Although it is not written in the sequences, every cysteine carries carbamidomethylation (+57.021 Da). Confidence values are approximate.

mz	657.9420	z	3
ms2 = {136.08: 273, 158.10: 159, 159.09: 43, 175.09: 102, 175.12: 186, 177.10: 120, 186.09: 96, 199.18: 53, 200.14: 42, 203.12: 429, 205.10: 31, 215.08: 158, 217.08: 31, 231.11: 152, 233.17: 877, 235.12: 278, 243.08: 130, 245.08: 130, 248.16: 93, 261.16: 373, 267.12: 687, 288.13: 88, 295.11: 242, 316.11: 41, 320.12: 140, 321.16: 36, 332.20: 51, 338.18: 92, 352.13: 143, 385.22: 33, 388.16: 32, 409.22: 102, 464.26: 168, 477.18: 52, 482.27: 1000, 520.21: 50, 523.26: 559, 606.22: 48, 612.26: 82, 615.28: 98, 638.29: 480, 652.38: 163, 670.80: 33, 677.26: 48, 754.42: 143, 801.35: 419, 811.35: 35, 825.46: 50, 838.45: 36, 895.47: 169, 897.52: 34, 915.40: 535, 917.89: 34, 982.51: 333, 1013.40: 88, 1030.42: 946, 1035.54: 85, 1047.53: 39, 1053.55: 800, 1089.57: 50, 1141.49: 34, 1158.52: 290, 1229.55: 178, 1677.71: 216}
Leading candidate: M[+15.9949]FGFDEAKDNYDNAYR (almost certain, 99%)
Intensity explained: 51%; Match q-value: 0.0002; Order not shown by the fragments: M1-F2, F4-E6
Explained peaks: 136.08 -> immonium Y, 175.12 -> y1, 177.10 -> internal-FG-CO, 200.14 -> internal-AK, 205.10 -> internal-FG, 217.08 -> internal-DE-CO, 231.11 -> b2-CH4SO, 245.08 -> internal-DE, 267.12 -> a2, 288.13 -> b3-CH4SO, 295.11 -> b2, 316.11 -> internal-DEA, 320.12 -> internal-GFD, 321.16 -> y2-NH3, 338.18 -> y2, 352.13 -> b3, 409.22 -> y3, 520.21 -> b9-H2O++, 523.26 -> y4, 615.28 -> y10++, 638.29 -> y5, 670.80 -> y11-H2O++, 801.35 -> y6, 915.40 -> y7, 1013.40 -> y8-NH3, 1030.42 -> y8, 1141.49 -> y9-NH3, 1158.52 -> y9, 1229.55 -> y10, 1677.71 -> y14

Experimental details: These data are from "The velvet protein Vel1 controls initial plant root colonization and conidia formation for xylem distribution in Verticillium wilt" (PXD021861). Sample from Verticillium dahliae JR2. The sample: strain: JR2; material: mycelium; medium: potato dextrose medium; time: 72 h growth; extract: GFP-Trap affinity pull-down. The protease used was trypsin. Data were collected on Q Exactive HF. Where isotope peaks gave a fragment's charge, it was converted to its singly charged m/z.